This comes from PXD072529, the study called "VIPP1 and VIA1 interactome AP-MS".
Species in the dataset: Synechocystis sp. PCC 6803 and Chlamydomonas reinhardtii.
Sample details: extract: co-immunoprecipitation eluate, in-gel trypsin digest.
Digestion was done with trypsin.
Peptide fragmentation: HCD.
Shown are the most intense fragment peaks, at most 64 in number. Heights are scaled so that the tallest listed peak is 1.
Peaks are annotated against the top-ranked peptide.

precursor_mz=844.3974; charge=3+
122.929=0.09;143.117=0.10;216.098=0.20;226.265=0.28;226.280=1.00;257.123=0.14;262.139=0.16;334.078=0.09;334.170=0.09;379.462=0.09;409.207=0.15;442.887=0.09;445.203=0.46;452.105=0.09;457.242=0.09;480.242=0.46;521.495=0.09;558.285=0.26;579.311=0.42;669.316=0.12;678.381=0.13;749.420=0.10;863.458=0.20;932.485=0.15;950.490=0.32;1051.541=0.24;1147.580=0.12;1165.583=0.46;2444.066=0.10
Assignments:
| m/z | ion |
|---|---|
| 262.139 | y2 +DK |
| 409.207 | y3 +F |
| 480.242 | y4 +A |
| 579.311 | y5 +V |
| 678.381 | y6 +V |
| 749.420 | y7 +A |
| 863.458 | y8 +N |
| 950.490 | y9 +S |
| 1051.541 | y10 +T |
| 1165.583 | y11 +N |
| 445.203 | b4 |
| 558.285 | b5 +I |
| 932.485 | y9-H2O |
| 1147.580 | y11-H2O |
| 669.316 | b6-NH3 |
| 216.098 | SQ internal |
| 257.123 | QQ internal |
| 457.242 | SQQI internal |
Leading candidate: TSQQIQEM(ox)M(ox)SGLNTSNAVVAFDK (0.99)
Modifications: oxidation on M8 and oxidation on M9
Mass error: +1.0 ppm
Bonds covered: 12 of 22
Protein: Chloroplast vesicle-inducing protein in plastids 1 (CHLRE_13g583550v5, Q66YD0)
Protein positions: 185-207
Order not fixed by the main ion series: T1-Q4, Q6-L12, D22-K23